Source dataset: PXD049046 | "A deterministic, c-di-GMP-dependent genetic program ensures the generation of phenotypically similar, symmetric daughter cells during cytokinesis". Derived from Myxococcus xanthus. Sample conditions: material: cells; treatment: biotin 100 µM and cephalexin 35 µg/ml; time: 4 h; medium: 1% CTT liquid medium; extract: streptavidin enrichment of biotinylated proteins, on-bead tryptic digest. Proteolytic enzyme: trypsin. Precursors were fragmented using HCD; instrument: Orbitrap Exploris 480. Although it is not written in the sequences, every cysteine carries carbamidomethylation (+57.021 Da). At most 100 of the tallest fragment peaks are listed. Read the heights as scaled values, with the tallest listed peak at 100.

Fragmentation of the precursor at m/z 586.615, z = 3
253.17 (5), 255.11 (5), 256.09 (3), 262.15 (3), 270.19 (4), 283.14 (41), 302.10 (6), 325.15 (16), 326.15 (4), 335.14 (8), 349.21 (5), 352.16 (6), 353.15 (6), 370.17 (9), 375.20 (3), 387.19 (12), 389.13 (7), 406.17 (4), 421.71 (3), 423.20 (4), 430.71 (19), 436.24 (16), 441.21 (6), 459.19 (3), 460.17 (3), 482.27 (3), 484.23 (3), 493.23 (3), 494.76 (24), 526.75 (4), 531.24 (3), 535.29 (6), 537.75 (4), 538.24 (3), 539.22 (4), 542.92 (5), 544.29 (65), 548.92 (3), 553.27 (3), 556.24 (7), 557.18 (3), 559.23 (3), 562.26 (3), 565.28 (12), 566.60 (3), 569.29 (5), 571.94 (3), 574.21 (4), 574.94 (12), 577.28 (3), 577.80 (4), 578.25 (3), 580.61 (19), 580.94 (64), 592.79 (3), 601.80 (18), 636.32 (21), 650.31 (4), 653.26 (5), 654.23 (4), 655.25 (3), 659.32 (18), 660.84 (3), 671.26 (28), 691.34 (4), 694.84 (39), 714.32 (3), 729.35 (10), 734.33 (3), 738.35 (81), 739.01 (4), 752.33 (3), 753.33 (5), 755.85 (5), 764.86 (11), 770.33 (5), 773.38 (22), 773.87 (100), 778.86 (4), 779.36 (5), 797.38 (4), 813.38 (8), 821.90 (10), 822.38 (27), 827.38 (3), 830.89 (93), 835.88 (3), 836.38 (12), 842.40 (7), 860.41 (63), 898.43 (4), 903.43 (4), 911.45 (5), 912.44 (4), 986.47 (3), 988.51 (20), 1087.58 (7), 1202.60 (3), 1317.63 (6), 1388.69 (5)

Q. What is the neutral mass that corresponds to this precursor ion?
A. 1756.823 Da, found by subtracting 1.00728 from the m/z and multiplying the difference by 3.

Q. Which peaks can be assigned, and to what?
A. y3 +TTK 349.21, y4 +S 436.24, y5 +E 565.28, y6 +A 636.32, y7 +H 773.38, y7^2+ 387.19, y8 +S 860.41, y8^2+ 430.71, y9 +K 988.51, y9^2+ 494.76, y10 +V 1087.58, y10^2+ 544.29, y11 +D 1202.60, y11^2+ 601.80, y12 +D 1317.63, y12^2+ 659.32, y13 +A 1388.69, y13^2+ 694.84, y14^2+ +S 738.35, y15^2+ +A 773.87, y16^2+ +N 830.89, b3 +PNA 283.14, b4 +S 370.17, b5 +A 441.21, b6 +D 556.24, b7 +D 671.26, b8 +V 770.33, b9 +K 898.43, b10^2+ +S 493.23, b15^2+ 755.85, y8-18 842.40, y8-18^2+ 421.71, y10-18^2+ 535.29, y11-18^2+ 592.79, y12-18^2+ 650.31, y14-18^2+ 729.35, y15-18^2+ 764.86, y16-18^2+ 821.90, y16-17^2+ 822.38, b4-18 352.16, b4-17 353.15, b5-18 423.20, b6-17 539.22, b7-18 653.26, b7-17 654.23, b8-18 752.33, b10-18^2+ 484.23, prec-18^3+ 580.61, prec-17^3+ 580.94, ADD internal 302.10, SADD internal 389.13

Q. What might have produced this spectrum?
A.
- PNASADDVKSHAESTTK: 0.99

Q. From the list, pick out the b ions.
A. b3, b4, b5, b6, b7, b8, b9, b10 and b15.

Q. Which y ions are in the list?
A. y3, y4, y5, y6, y7, y8, y9, y10, y11, y12, y13, y14, y15 and y16.